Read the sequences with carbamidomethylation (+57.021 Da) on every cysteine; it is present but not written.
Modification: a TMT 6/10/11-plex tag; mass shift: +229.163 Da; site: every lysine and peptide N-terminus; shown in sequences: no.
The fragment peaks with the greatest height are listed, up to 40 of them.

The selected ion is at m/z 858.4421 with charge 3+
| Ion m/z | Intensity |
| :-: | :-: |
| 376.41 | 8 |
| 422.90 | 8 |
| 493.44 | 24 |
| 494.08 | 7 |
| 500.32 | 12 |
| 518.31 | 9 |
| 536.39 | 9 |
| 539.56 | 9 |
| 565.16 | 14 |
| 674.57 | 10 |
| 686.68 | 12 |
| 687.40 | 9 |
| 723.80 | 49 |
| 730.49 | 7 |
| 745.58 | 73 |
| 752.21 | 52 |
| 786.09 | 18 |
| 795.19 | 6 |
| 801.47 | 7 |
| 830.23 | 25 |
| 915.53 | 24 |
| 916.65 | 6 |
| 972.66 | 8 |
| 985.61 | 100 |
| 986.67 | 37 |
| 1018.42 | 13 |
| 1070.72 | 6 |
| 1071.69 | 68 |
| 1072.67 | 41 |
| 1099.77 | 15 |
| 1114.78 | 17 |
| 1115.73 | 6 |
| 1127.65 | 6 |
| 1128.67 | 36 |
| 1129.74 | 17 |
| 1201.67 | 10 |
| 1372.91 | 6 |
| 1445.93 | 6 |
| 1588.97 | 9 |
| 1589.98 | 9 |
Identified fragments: {"376.41": "y1 +K", "539.56": "y2 +Y", "686.68": "y3 +F", "985.61": "y6 +PSD", "493.44": "y6^2", "1114.78": "y7 +E", "1201.67": "y8 +S", "1445.93": "y10 +PF", "723.80": "y10^2", "752.21": "y11^2 +G", "830.23": "y13^2 +GV", "422.90": "b6^2", "915.53": "b7 +A", "972.66": "b8 +G", "1071.69": "b9 +V", "536.39": "b9^2", "1128.67": "b10 +G", "565.16": "b10^2", "1372.91": "b12 +PF", "730.49": "b13^2 +S", "1588.97": "b14 +E", "795.19": "b14^2", "1018.42": "b18^2", "1099.77": "b19^2 +Y", "786.09": "b14-H2O^2", "745.58": "a5", "916.65": "b7 iso1", "986.67": "y6 iso1", "1072.67": "b9 iso1", "1115.73": "y7 iso1", "1129.74": "b10 iso1", "1589.98": "b14 iso1"}
Best hit: VCAVNAAGVGPFSEPSDFYK - very high
Modified residues: only the fixed ones
Monoisotopic mass: 2572.3038 Da
Error: +0.3 ppm
Matched intensity: 92%
Backbone bonds with an ion: 11 of 19
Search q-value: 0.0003
Species: Mus musculus
Measured neutral mass: 2572.304 Da
Order taken from the database: V1-A6, P11-F12, P15-D17

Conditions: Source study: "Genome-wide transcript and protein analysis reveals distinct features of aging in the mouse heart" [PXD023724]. The sample was sourced from Mus musculus. Recorded for this sample: strain: Diversity Outbred; material: heart; mixed in run: 10 mice of ages 6, 12 and 18 months, both sexes. The peptides result from digestion with trypsin. Instrument: Orbitrap Fusion; fragmentation: CID. Fragment tolerance: 0.5 m/z.